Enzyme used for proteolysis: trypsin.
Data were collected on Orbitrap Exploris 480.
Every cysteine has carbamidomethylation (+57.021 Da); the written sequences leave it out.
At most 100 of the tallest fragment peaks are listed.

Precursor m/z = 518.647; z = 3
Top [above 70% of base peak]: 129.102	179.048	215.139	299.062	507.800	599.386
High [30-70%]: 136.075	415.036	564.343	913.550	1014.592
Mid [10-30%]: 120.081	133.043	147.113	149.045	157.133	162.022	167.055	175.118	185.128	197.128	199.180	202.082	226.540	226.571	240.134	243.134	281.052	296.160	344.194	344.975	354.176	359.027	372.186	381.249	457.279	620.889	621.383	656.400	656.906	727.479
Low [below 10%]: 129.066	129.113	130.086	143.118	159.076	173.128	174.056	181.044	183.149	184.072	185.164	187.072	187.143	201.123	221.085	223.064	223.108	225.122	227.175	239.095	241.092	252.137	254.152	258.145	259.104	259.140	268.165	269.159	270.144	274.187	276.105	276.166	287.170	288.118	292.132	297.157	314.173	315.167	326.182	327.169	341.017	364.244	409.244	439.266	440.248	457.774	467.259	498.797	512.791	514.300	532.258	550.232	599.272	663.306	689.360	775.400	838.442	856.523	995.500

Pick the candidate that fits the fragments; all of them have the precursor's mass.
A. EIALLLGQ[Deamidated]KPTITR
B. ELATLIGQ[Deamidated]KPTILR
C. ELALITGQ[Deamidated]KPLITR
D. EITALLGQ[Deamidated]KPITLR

ELALITGQ[Deamidated]KPLITR, listed as C.

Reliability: secure, 99%
Matched peaks: R immonium = 129.113, y1 = 175.118, a2 = 215.139, b2-H2O = 225.122, b2 = 243.134, y2-NH3 = 259.140, y2 = 276.166, int(TGQ[Deamidated]) = 288.118, b3-H2O = 296.160, b3 = 314.173, int(GQ[Deamidated]K) = 315.167, y6^2 = 364.244, b4-H2O = 409.244, y8^2 = 457.279, y9-H2O^2 = 498.797, y9^2 = 507.800, y10^2 = 564.343, y5 = 599.386, y11^2 = 620.889, y12^2 = 656.400, y12^2 M+1 = 656.906, y6 = 727.479, y7 = 856.523, y8 = 913.550, y9 = 1014.592